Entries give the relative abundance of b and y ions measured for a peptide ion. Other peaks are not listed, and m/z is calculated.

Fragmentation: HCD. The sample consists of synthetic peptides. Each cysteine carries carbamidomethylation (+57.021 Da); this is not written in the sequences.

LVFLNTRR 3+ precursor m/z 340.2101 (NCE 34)
175.119 47 y1
213.160 5 b2
216.638 1 y3++
273.659 6 y4++
330.201 23 y5++
331.220 1 y2
403.735 100 y6++
432.268 4 y3
453.269 35 y7++
546.311 13 y4
659.395 9 y5
806.463 2 y6

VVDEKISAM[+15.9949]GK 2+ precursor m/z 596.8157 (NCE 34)
147.113 10 y1
199.144 48 b2
204.134 24 y2
314.171 36 b3
351.170 16 y3
375.713 14 y7++
422.207 17 y4
440.234 21 y8++
443.214 13 b4
497.747 60 y9++
509.239 70 y5
547.282 57 y10++
571.309 6 b5
622.323 69 y6
684.393 14 b6
750.418 38 y7
771.425 3 b7
842.462 4 b8
879.460 27 y8
989.497 2 b9
994.487 100 y9
1046.519 2 b10
1093.556 12 y10

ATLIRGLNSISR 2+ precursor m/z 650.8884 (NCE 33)
175.119 75 y1
746.416 100 y7
926.542 50 b9
1126.658 25 b11

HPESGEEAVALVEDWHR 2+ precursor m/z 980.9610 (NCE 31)
175.119 27 y1
235.119 100 b2
312.178 7 y2
364.162 4 b3
451.194 4 b4
498.257 65 y3
508.215 3 b5
613.284 13 y4
637.258 5 b6
742.327 14 y5
766.300 4 b7
837.337 4 b8
841.395 19 y6
863.905 5 y15++
912.432 75 y16++
936.406 8 b9
954.479 20 y7
1007.443 7 b10
1025.516 46 y8
1120.527 3 b11
1124.585 28 y9
1195.622 24 y10
1219.595 3 b12
1324.664 20 y11
1453.707 7 y12
1463.665 8 b14
1510.729 17 y13
1597.760 60 y14
1726.803 50 y15
1786.803 4 b16
1823.856 16 y16

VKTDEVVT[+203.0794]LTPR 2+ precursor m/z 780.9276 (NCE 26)
228.171 79 b2
272.172 20 y2
329.218 12 b3
373.219 32 y3
444.245 20 b4
486.303 12 y4
573.288 19 b5
672.356 29 b6
731.393 28 y11++
771.425 21 b7
790.430 22 y5
889.499 36 y6
988.567 27 y7
1117.610 20 y8
1232.637 23 y9
1333.685 100 y10

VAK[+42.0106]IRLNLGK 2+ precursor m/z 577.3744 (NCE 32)
147.113 66 y1
171.113 26 b2
204.134 67 y2
317.218 34 y3
341.218 39 b3
419.269 20 b7++
431.261 5 y4
492.322 51 y8++
527.840 100 y9++
544.345 6 y5
610.404 10 b5
700.446 35 y6
813.531 53 y7
837.531 53 b7
950.615 47 b8
983.636 52 y8
1007.636 66 b9
1054.673 25 y9

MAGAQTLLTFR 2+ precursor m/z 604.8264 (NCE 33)
175.119 11 y1
203.085 43 b2
260.106 49 b3
322.187 10 y2
331.143 11 b4
423.235 32 y3
459.202 2 b5
536.319 44 y4
649.403 36 y5
750.451 77 y6
878.509 72 y7
949.547 20 y8
1006.568 100 y9
1077.605 35 y10

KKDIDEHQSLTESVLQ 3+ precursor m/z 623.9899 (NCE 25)
129.102 4 b2++
147.076 98 y1
260.160 53 y2
575.304 2 y5
597.809 2 b10++
600.335 2 b5
648.333 3 b11++
712.854 8 b12++
756.370 31 b13++
805.905 83 b14++
862.447 100 b15++

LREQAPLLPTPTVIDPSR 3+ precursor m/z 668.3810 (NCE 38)
175.119 9 y1
270.192 2 b2
299.669 2 b5++
348.195 8 b6++
359.204 100 y3
399.235 3 b3
442.745 9 y8++
474.231 7 y4
527.294 4 b4
587.315 15 y5
598.331 19 b5
686.383 14 y6
695.383 3 b6
787.431 16 y7
808.468 38 b7
867.475 1 y16++
884.484 30 y8
921.552 29 b8
985.531 3 y9
1082.584 15 y10
1119.652 3 b10

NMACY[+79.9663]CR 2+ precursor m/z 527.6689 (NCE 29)
175.119 6 y1
246.091 22 b2
317.128 9 b3
335.150 4 y2
369.609 8 y4++
405.127 10 y5++
470.647 5 y6++
578.179 12 y3
738.210 48 y4
809.247 100 y5
940.288 1 y6

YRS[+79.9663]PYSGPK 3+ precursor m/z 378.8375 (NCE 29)
147.113 9 y1
194.613 3 y4++
244.089 4 b3++
244.166 40 y2
301.187 31 y3
320.172 45 b2
324.671 4 y6++
388.219 100 y4
487.170 10 b3
551.282 14 y5
648.335 3 y6

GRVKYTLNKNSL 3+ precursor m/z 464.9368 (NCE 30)
132.102 52 y1
214.130 24 b2
219.134 56 y2
221.150 4 b4++
302.682 60 b5++
313.198 16 b3
333.177 8 y3
344.703 16 y6++
353.206 36 b6++
409.748 16 b7++
441.293 100 b4
461.272 36 y4
466.769 12 b8++
530.817 48 b9++
575.315 84 y5
587.838 56 b10++
604.357 28 b5
631.354 52 b11++
688.399 48 y6
705.404 12 b6
789.446 20 y7
818.488 8 b7
932.531 12 b8

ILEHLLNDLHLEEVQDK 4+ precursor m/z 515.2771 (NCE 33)
147.113 29 y1
227.175 19 b2
262.140 40 y2
374.180 5 y6++
390.198 14 y3
489.267 18 y4
493.277 40 b4
499.251 64 y8++
555.793 63 y9++
568.297 100 y14+++
599.833 6 b10++
606.361 18 b5
611.311 23 y15+++
613.307 7 y10++
618.309 24 y5
637.999 5 b16+++
649.006 61 y16+++
670.328 38 y11++
720.896 8 b12++
726.870 57 y12++
747.352 56 y6
783.412 56 y13++
785.417 7 b13++
851.942 30 y14++
860.436 70 y7
948.515 30 b8
997.495 21 y8
1452.733 5 y12
1565.817 6 y13